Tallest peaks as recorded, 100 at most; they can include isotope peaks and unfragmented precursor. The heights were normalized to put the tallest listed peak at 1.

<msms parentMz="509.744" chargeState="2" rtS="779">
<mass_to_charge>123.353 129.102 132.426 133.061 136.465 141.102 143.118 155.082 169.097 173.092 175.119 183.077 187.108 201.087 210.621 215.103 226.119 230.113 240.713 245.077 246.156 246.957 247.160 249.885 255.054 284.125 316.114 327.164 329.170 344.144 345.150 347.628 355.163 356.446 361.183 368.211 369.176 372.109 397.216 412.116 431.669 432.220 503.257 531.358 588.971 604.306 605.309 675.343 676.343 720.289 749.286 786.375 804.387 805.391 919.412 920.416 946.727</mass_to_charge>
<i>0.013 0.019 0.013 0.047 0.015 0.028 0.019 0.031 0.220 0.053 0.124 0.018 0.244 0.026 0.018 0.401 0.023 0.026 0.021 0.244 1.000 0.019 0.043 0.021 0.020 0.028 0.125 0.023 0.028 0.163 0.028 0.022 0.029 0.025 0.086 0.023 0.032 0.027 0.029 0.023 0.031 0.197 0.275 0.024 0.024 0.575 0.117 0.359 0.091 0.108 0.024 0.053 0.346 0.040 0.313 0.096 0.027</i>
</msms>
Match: VDEATAADAR
ID confidence: 99%
Modifications: none
Calculated monoisotopic mass: 1017.4727 Da
Matched intensity: 83%
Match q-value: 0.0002
Species: Candidatus Thiodictyon
Stretches of unproven order: none
Ions assigned:
155.082 internal AT-H2O
173.092 internal AT
175.119 y1
183.077 internal EA-H2O
187.108 a2
201.087 internal EA
215.103 b2
245.077 internal DE
246.156 y2
247.160 y2 iso1
316.114 internal DEA
329.170 y7-H2O²⁺
344.144 b3
345.150 b3 iso1
361.183 y3
432.220 y4
503.257 y5
604.306 y6
605.309 y6 iso1
675.343 y7
676.343 y7 iso1
786.375 y8-H2O
804.387 y8
805.391 y8 iso1
919.412 y9
920.416 y9 iso1

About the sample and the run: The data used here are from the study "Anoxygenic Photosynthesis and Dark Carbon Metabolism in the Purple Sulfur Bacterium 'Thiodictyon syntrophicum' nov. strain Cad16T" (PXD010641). Organism of origin: Candidatus Thiodictyon syntrophicum str. Cad16. Purple sulfur bacterium str. Cad16T cultures were incubated in dialysis bags in the Lake Cadagno chemocline for three months. Samples were taken during day (light) and night (dark) to compare the proteome by label-free quantitative proteomics. Experimental condition: strain: Cad16T; genome: GCA_002813775.1; material: cells from in situ dialysis bag culture; medium: autotrophic Pfennig's medium II; setting: Lake Cadagno chemocline, in situ. The digestion used trypsin. Acquired on Q Exactive with HCD.